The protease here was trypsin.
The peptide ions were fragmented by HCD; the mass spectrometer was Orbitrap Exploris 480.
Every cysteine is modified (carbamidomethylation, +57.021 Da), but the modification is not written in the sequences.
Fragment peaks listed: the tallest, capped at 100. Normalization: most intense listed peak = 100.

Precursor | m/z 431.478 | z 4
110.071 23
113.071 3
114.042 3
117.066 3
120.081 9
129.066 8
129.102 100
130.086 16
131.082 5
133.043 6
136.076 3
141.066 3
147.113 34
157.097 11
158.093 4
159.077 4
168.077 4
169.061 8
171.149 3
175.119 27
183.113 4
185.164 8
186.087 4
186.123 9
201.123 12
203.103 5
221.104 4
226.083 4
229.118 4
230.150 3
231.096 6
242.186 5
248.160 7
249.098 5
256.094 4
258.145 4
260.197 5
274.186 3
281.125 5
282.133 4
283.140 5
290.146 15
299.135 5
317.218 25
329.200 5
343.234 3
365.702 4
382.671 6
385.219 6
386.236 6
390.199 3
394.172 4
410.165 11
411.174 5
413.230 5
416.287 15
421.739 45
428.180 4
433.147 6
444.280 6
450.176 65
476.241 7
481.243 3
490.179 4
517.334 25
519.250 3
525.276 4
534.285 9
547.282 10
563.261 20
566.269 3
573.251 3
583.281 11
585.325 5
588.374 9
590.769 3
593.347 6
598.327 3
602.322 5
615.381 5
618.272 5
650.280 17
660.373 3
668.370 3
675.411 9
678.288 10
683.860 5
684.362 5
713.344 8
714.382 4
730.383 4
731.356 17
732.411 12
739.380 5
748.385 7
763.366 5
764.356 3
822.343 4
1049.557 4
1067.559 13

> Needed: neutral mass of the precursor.
1721.883 Da, which is the difference m/z − 1.00728 multiplied by 4.

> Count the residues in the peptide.
Number of residues: 16.

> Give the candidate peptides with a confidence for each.
AGVENGKPTHFTVHTK
Reliability: 99%

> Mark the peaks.
110.071: immonium H, 120.081: immonium F, 129.066: b2, 129.102: y1-H2O, 130.086: y1-NH3, 147.113: y1, 230.150: y2-H2O, 248.160: y2, 385.219: y3, 525.276: y9-H2O++, 534.285: y9++, 598.327: y10++, 683.860: y12++, 684.362: y12++ isotope, 739.380: y13-H2O++, 748.385: y13++, 1049.557: y9-H2O, 1067.559: y9
Likely also present: LKTEGSDLCDR, charge 3, m/z 431.87; its peaks: 175.119: y1, 242.186: b2, 290.146: y2, 343.234: b3, 450.176: y3, 563.261: y4, 678.288: y5, 731.356: b7, 822.343: y7